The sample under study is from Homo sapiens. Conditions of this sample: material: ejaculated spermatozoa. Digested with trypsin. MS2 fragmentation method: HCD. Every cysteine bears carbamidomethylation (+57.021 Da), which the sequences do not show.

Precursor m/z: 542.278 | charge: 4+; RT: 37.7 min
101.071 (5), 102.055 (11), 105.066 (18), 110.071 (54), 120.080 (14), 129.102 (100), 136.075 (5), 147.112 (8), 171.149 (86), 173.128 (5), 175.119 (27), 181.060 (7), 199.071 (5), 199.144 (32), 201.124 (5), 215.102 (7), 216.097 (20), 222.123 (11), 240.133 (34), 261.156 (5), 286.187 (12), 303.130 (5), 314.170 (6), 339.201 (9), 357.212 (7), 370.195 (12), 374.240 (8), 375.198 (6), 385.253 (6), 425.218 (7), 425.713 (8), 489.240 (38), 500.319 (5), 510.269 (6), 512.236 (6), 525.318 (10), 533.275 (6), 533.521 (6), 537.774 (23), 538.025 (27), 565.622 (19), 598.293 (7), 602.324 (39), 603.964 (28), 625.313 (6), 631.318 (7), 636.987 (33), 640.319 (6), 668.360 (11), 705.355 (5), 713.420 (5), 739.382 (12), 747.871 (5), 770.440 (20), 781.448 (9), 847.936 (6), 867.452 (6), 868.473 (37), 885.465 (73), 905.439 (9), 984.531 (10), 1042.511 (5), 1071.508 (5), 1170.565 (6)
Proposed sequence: EKVDSLNREVEQHLNAER - 99%
Modified residues: none
Molecular formula: C89H148N30O33
Matched intensity: 42%
Cleavages seen: 9 of 17
From protein: Testis-specific gene 10 protein (TSGA10, Q9BZW7)
Position in protein: 457-474
Organism: Homo sapiens
Measured neutral mass: 2165.083 Da
Residues whose order the peaks leave open: E1-K2, S5-L6, N7-Q12, A16-E17
Peak labels:
101.071 5 immonium Q
102.055 11 a1
105.066 18 none
110.071 54 immonium H
120.080 14 none
129.102 100 none
136.075 5 none
147.112 8 none
171.149 86 none
173.128 5 internal SL-CO
175.119 27 y1
181.060 7 none
199.071 5 none
199.144 32 none
201.124 5 internal SL
215.102 7 internal VD
216.097 20 none
222.123 11 none
240.133 34 b2-H2O
261.156 5 none
286.187 12 none
303.130 5 none
314.170 6 none
339.201 9 b3-H2O
357.212 7 b3
370.195 12 y6++
374.240 8 none
375.198 6 y3
385.253 6 none
425.218 7 y7-H2O++
425.713 8 y7-NH3++
489.240 38 y4
500.319 5 none
510.269 6 none
512.236 6 none
525.318 10 none
533.275 6 none
533.521 6 none
537.774 23 p-H2O++++
538.025 27 p-NH3++++
565.622 19 y14+++
598.293 7 none
602.324 39 y5
603.964 28 y15+++
625.313 6 none
631.318 7 none
636.987 33 y16+++
640.319 6 none
668.360 11 none
705.355 5 b12-H2O++
713.420 5 none
739.382 12 y6
747.871 5 y12++
770.440 20 none
781.448 9 none
847.936 6 y14++
867.452 6 none
868.473 37 none
885.465 73 none
905.439 9 y15++
984.531 10 none
1042.511 5 none
1071.508 5 none
1170.565 6 none